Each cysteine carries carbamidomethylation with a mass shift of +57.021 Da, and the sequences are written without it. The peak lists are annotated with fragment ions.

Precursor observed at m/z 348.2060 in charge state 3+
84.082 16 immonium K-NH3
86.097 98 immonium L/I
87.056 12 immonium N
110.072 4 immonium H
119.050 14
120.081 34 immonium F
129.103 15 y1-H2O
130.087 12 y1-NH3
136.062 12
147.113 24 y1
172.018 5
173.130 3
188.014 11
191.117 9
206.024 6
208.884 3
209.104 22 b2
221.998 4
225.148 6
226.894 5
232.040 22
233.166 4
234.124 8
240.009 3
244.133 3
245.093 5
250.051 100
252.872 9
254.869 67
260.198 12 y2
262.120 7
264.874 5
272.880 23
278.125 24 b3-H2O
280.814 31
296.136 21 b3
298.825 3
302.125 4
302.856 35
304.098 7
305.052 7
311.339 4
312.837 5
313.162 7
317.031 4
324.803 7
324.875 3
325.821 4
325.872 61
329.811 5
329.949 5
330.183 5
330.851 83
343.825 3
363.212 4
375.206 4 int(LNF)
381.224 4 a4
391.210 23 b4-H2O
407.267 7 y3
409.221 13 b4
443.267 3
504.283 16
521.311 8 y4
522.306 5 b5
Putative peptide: AHSILNFLK
Certainty: firm, 99%
Modifications: none
Elemental formula: C49H79N13O12
Calculated mass: 1041.5971 Da
Precursor error: -0.9 ppm
Matched intensity: 36%
Bonds covered: 7 of 8
Source protein: Glutamate-rich protein 1 (ERICH1, Q86X53)
Taxon: Homo sapiens

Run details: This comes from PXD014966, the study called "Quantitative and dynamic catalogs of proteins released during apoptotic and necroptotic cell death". Sample organism: Homo sapiens. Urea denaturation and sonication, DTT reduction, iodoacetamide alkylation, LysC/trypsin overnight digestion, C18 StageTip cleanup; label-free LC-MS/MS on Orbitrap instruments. Sample details: time: 1 h; method: label-free. Enzyme: trypsin. Method used for fragmentation: HCD.